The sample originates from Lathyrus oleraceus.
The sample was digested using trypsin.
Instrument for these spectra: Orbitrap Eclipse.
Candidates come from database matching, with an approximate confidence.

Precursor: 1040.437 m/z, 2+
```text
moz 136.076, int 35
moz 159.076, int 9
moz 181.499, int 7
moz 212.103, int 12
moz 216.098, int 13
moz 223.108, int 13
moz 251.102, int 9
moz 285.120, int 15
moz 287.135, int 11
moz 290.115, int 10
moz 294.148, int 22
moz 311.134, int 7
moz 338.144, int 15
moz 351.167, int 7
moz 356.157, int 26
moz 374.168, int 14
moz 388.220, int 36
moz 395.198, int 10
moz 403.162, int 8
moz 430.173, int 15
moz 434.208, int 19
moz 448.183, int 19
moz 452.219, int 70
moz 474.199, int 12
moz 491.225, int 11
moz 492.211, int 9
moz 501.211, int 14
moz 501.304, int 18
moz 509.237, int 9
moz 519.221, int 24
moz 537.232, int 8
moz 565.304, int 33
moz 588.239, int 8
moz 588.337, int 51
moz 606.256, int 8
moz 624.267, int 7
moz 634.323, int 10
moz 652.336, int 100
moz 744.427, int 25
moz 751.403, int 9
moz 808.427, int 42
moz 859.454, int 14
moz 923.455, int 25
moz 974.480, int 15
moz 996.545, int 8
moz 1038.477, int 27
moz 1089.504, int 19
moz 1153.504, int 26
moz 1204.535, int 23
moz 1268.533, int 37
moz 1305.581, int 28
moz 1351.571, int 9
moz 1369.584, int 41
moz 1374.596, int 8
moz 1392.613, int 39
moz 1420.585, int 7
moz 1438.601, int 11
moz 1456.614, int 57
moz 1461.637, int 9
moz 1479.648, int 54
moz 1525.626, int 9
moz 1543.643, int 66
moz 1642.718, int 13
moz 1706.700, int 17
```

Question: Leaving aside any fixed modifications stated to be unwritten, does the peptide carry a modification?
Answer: Yes, record oxidation on M20.

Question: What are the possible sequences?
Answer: ASAGSYSSTDDDDGVSLGTM[Oxidation]K
Reliability: 99%

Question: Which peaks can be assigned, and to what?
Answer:
y2: 294.148
y3: 395.198
y4: 452.219
y5: 565.304
y6: 652.336
y7: 751.403
y8: 808.427
y9: 923.455
y10: 1038.477
y11: 1153.504
y12: 1268.533
y13: 1369.584
y14: 1456.614
y15: 1543.643
y16: 1706.700
b2: 159.076
b4: 287.135
b5: 374.168
b6: 537.232
b7: 624.267
y4-CH4SO: 388.220
y4-H2O: 434.208
y5-CH4SO: 501.304
y6-CH4SO: 588.337
y6-H2O: 634.323
y8-CH4SO: 744.427
y9-CH4SO: 859.454
y10-CH4SO: 974.480
y11-CH4SO: 1089.504
y12-CH4SO: 1204.535
y13-CH4SO: 1305.581
y13-H2O: 1351.571
y14-CH4SO: 1392.613
y14-H2O: 1438.601
y15-CH4SO: 1479.648
y15-H2O: 1525.626
y16-CH4SO: 1642.718
b3-H2O: 212.103
b5-H2O: 356.157
b6-H2O: 519.221
b7-H2O: 606.256
a6: 509.237
int. SAG: 216.098
int. SY-CO: 223.108
int. SY: 251.102
Imm-Y: 136.076

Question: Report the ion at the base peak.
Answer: That peak, m/z 652.336, is y6: the last 6 residues (SLGTMK), charge 1+.

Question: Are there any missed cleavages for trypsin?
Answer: No missed cleavages.

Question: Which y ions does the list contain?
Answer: y2, y3, y4, y5, y6, y7, y8, y9, y10, y11, y12, y13, y14, y15 and y16.

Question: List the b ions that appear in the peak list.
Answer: b2, b4, b5, b6 and b7.